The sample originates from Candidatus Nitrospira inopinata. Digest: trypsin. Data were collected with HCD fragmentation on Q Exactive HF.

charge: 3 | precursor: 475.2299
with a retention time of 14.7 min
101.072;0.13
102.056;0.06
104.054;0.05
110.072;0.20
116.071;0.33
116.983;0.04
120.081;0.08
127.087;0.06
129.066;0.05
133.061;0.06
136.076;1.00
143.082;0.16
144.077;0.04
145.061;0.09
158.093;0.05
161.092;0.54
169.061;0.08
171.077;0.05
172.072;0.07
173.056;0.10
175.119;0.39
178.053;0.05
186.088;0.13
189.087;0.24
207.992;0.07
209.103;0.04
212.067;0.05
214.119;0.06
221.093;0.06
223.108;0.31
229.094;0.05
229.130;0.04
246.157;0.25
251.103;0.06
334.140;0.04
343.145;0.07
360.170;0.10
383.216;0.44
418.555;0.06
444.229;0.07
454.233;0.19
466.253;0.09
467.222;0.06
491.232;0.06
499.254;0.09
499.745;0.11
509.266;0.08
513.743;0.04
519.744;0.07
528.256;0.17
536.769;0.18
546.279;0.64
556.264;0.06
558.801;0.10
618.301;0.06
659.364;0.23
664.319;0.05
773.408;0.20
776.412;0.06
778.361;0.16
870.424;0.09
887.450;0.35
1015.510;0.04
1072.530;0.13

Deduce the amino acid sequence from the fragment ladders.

The neutral mass is 1422.668 Da for the 3+ precursor at m/z 475.2299.

The y-ion series, read from the C-terminus, with a start of 19.018 (water plus a proton):
y1 175.119: +156.101 = R
y2 246.157: +71.038 = A
y3 383.216: +137.059 = H
y4 546.279: +163.063 = Y
y5 659.364: +113.085 = L/I
y6 773.408: +114.044 = N
y7 887.450: +114.042 = N
y8 1015.510: +128.060 = Q
y9 1072.530: +57.020 = G
Going from the last y ion to the whole peptide (MH+): 351.15 = a stretch of undetermined residues

These steps get as far as [351.15]GQNNLYHAR, leaving the gaps open. L = Leu or Ile.

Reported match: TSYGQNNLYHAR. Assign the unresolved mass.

Gap 351.15 -> TSY (351.143)
Its calculated mass is 1422.664 Da, and the precursor gives 1422.668.

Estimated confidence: 99%
Marked peaks:
m/z 136.08: immonium Y
m/z 546.28: y4
m/z 161.09: a2
m/z 383.22: y3
m/z 175.12: y1
m/z 887.45: y7
m/z 223.11: internal SY-CO
m/z 246.16: y2
m/z 189.09: b2
m/z 659.36: y5
m/z 773.41: y6
m/z 110.07: immonium H
m/z 536.77: y9(2+)
m/z 528.26: y9-NH3(2+)
m/z 1072.53: y9
m/z 186.09: internal GQ
m/z 101.07: immonium Q
m/z 499.75: y8-NH3(2+)
m/z 870.42: y7-NH3
m/z 444.23: y7(2+)
m/z 251.10: internal SY
m/z 221.09: internal YG
m/z 618.30: y10(2+)
m/z 171.08: b2-H2O
m/z 158.09: y1-NH3
m/z 229.09: internal NN
m/z 229.13: y2-NH3
m/z 1015.51: y8
m/z 334.14: b3-H2O
m/z 209.10: internal HA